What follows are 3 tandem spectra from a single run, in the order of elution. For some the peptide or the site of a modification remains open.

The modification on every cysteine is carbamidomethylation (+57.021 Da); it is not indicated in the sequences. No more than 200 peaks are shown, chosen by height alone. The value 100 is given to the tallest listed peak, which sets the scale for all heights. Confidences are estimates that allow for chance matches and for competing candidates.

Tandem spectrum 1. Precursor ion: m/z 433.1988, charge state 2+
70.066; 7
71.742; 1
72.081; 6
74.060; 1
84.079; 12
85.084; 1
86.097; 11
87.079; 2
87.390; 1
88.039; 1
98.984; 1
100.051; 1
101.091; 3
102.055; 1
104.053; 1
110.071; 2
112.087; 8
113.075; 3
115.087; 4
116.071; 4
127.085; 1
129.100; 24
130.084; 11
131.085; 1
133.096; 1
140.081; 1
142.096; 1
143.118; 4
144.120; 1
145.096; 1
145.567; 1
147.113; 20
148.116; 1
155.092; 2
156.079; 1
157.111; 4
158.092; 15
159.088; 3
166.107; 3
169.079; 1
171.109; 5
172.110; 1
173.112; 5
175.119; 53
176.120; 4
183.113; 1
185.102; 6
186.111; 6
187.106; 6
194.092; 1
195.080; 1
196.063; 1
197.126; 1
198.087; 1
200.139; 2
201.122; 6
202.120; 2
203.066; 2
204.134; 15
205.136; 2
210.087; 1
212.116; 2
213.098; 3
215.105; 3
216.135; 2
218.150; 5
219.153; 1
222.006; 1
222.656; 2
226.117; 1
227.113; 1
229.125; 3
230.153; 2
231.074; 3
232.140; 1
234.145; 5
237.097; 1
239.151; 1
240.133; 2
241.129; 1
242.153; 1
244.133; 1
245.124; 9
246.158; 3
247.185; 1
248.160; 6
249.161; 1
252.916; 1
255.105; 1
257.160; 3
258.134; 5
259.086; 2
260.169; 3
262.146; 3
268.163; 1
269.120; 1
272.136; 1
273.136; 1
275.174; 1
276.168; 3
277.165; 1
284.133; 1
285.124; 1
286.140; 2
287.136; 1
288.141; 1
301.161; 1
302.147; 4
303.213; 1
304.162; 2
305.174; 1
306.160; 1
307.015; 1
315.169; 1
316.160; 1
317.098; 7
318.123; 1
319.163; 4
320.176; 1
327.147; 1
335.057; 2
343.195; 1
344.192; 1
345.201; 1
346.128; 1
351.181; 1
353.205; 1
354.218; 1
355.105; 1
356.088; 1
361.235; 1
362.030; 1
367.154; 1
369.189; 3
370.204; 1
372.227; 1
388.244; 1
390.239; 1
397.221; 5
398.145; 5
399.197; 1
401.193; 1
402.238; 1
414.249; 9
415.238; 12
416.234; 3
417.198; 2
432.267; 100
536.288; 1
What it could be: no confident match

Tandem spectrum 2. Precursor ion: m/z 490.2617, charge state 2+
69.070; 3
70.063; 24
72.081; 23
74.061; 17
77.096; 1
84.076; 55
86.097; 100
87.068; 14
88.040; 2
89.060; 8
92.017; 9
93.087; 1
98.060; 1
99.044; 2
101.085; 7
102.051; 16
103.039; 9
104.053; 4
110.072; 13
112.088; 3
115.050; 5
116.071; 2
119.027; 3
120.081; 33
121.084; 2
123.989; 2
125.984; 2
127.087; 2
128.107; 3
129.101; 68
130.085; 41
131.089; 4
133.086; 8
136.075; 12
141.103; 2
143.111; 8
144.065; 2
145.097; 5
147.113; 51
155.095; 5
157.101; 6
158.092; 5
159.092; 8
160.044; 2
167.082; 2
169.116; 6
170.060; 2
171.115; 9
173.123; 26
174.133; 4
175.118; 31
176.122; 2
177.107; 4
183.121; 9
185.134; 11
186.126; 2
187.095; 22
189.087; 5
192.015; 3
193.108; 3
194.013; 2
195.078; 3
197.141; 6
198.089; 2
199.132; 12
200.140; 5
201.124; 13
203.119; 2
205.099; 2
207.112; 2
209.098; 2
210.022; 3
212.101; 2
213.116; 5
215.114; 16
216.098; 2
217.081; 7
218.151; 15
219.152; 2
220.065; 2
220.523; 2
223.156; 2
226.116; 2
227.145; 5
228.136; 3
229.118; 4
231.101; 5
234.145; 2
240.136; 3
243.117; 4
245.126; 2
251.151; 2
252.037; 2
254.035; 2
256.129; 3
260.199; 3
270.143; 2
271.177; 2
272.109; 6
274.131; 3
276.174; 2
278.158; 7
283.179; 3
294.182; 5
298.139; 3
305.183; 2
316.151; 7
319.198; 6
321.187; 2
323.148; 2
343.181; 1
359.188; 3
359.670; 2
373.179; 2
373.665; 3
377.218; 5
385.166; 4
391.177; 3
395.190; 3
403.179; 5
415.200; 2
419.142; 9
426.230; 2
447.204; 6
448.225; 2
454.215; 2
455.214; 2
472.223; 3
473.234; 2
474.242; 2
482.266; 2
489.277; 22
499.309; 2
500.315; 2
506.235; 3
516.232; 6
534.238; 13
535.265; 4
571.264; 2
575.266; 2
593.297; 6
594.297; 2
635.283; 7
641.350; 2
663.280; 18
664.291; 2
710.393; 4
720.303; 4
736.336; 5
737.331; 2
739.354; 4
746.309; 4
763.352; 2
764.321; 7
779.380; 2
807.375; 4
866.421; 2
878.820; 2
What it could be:
1. ISSVSEVMK	possible, 55%
2. none of these	possible, 45%
Fragment matches:
147.113	y1
278.158	y2
377.218	y3
593.297	y5
866.421	y8
201.124	b2
129.101	y1-H2O
130.085	y1-NH3
245.126	y4-NH3++
270.143	b3-H2O
298.139	internal VSE-H2O
316.151	internal VSE
403.179	internal SVSE
72.081	Imm-V
86.097	Imm-L/I
104.053	Imm-M
131.089	y1-NH3 13C
594.297	y5 13C

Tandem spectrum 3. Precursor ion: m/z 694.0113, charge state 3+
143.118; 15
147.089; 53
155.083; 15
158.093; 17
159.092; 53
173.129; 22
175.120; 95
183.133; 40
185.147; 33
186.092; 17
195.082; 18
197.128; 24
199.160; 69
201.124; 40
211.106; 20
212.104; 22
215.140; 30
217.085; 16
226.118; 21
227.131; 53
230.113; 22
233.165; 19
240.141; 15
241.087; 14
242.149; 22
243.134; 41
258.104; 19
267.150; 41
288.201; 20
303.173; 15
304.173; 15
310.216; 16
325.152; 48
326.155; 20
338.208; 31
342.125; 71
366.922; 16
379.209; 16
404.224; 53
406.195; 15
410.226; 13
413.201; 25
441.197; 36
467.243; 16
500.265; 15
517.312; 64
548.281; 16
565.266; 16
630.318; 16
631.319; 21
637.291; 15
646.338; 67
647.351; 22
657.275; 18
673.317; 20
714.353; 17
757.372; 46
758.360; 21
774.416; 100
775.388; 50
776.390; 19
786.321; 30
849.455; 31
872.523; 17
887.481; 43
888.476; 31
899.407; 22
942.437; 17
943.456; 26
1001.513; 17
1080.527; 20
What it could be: no confident match

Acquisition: The material is from Mus musculus. The study asks how diabetes changes the retinal proteome and O-glycoproteome in mice. Retinas from streptozotocin-induced diabetic and vehicle-treated control mice were taken 12 weeks after injection and analysed by global GeLC-MS/MS proteomics, with a separate O-glycan enriched workflow. Experimental condition: strain: C57BL/6J; material: retina; extract: global proteome (no glycan enrichment). For digestion, trypsin was used. Analysis was carried out on LTQ Orbitrap Velos.